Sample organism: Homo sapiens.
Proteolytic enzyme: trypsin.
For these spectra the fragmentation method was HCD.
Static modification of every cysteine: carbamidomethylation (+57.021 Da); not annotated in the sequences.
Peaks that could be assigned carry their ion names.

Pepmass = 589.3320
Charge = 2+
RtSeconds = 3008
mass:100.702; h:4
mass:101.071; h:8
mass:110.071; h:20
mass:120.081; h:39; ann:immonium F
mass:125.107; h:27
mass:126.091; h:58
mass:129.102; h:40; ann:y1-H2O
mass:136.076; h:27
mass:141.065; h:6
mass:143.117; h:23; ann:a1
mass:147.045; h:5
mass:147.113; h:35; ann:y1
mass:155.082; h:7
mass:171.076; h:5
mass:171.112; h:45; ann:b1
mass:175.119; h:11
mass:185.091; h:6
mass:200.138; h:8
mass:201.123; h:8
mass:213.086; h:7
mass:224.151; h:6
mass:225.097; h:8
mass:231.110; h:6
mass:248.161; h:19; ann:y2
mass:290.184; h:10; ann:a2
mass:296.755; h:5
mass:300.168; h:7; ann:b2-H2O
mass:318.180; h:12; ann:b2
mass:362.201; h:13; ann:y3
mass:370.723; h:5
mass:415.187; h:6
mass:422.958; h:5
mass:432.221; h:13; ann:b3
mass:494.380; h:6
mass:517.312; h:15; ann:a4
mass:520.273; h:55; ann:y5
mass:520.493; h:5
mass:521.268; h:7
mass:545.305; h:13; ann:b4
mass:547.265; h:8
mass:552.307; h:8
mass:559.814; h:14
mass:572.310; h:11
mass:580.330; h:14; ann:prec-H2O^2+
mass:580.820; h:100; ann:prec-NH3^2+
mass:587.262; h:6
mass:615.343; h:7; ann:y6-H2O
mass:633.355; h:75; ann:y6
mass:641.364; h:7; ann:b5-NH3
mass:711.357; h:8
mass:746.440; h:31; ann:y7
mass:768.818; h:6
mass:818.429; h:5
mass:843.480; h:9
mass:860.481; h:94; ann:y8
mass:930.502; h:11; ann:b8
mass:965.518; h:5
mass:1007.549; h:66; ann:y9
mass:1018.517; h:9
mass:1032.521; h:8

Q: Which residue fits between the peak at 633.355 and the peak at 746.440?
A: Between the peaks lies a gap of 113.085, matching leucine or isoleucine (L/I), for which the residue mass is 113.084.

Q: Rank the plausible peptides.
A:
  [Acetyl]-KFNILGTNTK: almost certain, 99%